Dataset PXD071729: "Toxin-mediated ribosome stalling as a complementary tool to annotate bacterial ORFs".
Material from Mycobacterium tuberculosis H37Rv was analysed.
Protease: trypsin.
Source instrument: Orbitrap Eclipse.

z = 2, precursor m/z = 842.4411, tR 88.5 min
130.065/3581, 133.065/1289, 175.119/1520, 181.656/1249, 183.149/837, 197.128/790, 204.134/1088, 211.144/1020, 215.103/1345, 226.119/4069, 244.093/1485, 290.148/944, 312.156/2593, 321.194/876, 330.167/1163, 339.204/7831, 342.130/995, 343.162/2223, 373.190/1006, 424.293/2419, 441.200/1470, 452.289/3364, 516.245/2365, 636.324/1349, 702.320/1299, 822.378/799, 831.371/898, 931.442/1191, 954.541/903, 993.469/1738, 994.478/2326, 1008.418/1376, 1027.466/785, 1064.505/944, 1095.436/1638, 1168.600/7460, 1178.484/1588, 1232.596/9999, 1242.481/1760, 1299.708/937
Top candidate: LPQIPAELADAM[+15.9949]ATAR 90%
Formula: C72H122N20O24S; Monoisotopic mass: 1682.8662 Da; Error: +0.9 ppm; Share of listed intensity explained: 45%; Order taken from the database: L1-P2, P5-A6, E7-L8, A9-A15
Interpreted peaks: 175.119 = y1 +R; 822.378 = y8; 1064.505 = y10 +EL; 1232.596 = y12 +PA; 211.144 = b2 +LP; 339.204 = b3 +Q; 452.289 = b4 +I; 1168.600 = y12-CH4SO; 321.194 = b3-H2O; 183.149 = a2; 424.293 = a4